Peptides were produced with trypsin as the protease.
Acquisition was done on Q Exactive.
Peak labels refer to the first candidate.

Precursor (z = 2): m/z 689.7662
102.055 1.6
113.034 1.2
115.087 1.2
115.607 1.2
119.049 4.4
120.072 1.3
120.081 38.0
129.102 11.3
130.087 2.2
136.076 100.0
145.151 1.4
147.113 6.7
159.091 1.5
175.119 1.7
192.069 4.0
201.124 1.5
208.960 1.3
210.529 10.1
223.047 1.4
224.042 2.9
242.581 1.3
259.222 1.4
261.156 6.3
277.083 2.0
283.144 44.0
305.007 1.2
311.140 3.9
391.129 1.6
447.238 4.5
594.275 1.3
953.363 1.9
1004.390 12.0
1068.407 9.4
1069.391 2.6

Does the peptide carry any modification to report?
Yes, the following: oxidation on M7.

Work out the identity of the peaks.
[(147.113, "y1 +K"), (261.156, "y2 +N"), (447.238, "y3 +W"), (594.275, "y4 +M(ox)"), (953.363, "y7 +DDE"), (1068.407, "y8 +D"), (311.140, "b2 +YF"), (129.102, "y1-H2O"), (130.087, "y1-NH3"), (283.144, "a2"), (102.055, "imm(E)"), (120.081, "imm(F)"), (136.076, "imm(Y)"), (159.091, "imm(W)")]

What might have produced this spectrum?
YFDDDEM(ox)WNK [firm, 99%]

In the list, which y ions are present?
y1, y2, y3, y4, y7 and y8.

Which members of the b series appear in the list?
b2.

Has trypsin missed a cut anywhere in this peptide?
Zero missed sites.

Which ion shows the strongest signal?
The ion imm(Y) gives the peak at m/z 136.076; it corresponds to the immonium ion of tyrosine.